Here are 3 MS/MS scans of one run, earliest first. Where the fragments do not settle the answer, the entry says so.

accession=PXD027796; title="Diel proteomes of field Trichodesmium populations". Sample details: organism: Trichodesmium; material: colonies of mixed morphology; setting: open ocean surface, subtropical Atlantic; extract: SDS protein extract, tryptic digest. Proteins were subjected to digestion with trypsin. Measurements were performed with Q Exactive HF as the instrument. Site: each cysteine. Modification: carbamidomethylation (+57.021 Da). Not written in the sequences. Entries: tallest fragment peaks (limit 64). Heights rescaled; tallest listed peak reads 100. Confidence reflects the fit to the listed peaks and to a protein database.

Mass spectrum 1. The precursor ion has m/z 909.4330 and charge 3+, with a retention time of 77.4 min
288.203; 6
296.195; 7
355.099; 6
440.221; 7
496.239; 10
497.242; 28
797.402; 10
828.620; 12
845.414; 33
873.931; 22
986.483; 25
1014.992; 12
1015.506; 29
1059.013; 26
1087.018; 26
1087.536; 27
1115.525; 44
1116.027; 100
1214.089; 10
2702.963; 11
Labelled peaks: no ion series assigned
Peptide call: no reliable match
Precursor neutral mass: 2725.277 Da

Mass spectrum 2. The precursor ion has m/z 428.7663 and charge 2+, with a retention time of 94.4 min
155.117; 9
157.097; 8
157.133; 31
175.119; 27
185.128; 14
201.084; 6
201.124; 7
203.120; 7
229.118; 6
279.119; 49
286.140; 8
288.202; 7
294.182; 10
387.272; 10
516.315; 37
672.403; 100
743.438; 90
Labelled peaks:
- y1, 175.119
- y2, 288.202
- y3, 387.272
- y4, 516.315
- y6, 672.403
- y7, 743.438
- b2, 185.128
- a2, 157.133
- internal-GV, 157.097
- internal-VE-CO, 201.124
- internal-VE, 229.118
- internal-GVE, 286.140
Peptide call: IAGVEVLR 0.95
Mods: none; Backbone bonds with an ion: 6 of 7; Precursor neutral mass: 855.518 Da; Order not fixed by the main ion series: G3-V4

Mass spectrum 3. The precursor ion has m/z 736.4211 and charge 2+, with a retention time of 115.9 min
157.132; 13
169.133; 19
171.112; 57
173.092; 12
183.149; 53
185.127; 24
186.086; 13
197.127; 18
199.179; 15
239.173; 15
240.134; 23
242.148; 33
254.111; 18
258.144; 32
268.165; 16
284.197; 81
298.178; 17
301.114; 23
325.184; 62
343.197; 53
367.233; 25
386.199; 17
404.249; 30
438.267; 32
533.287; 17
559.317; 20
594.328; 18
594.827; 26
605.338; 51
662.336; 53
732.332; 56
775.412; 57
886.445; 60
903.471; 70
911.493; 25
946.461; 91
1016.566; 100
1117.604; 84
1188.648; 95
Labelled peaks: no ion series assigned
Peptide call: unassigned
Precursor neutral mass: 1470.828 Da